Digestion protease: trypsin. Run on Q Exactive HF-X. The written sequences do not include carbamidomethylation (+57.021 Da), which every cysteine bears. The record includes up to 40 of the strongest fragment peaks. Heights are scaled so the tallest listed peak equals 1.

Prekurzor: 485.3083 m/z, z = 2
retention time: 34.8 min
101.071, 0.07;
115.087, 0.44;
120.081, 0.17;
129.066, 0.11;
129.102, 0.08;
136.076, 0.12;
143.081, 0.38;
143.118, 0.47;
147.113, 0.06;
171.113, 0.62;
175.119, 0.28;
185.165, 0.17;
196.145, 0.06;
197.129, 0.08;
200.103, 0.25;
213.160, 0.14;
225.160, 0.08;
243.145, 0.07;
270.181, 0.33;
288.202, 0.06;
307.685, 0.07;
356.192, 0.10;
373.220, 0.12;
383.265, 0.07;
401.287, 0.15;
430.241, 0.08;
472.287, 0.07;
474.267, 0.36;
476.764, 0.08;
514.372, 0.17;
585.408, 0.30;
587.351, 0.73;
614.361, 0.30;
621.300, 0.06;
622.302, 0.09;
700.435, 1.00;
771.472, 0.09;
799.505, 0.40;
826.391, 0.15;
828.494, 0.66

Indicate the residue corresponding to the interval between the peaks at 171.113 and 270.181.
Measured gap 99.068 versus residue mass 99.068: a match to valine (V).

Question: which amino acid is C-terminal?
Arginine, R.

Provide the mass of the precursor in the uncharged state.
Multiplying (m/z − 1.00728) by 2 gives a neutral mass of 968.602 Da.

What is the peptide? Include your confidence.
1) AVVLITPTR (99%)

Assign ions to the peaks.
700.435 -> y6, 587.351 -> y5, 171.113 -> b2, 143.118 -> a2, 799.505 -> y7, 474.267 -> y4, 270.181 -> b3, 175.119 -> y1, 185.165 -> internal VL-CO, 213.160 -> internal VL, 373.220 -> y3, 356.192 -> y3-NH3, 383.265 -> b4
Likely also present: AAGADALIIR, 2+, precursor 485.79. Ions: 143.081 -> b2, 200.103 -> b3, 288.202 -> y2, 401.287 -> y3, 514.372 -> y4, 585.408 -> y5, 771.472 -> y7, 828.494 -> y8